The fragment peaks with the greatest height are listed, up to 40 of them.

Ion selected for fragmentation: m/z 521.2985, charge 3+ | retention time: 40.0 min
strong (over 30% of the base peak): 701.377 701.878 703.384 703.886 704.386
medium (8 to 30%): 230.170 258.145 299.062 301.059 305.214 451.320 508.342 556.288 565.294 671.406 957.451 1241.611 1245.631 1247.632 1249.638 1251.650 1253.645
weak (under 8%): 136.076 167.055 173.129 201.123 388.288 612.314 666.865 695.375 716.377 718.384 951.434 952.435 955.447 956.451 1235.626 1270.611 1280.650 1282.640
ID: [+304.2071]-SNAAAAALDK[+304.2071] with a sodium ion in place of a proton (+21.982 Da); the site is not settled (very low, 15%); else [+304.2071]-GPSEGPQPGK[+304.2071] (very low, 10%); else none of these (moderate, 75%)
Measured neutral mass: 1560.874 Da
Annotated peaks, assuming the first: 451.320 = y1; 701.377 = b5-H2O; 305.214 = whole tag

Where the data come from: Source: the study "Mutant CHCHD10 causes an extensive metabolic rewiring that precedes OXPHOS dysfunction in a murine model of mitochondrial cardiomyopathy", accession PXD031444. Sample species: Mus musculus. Sample details: material: heart. Digestion was done with trypsin. MS2 spectra: HCD, acquired on Orbitrap Fusion Lumos.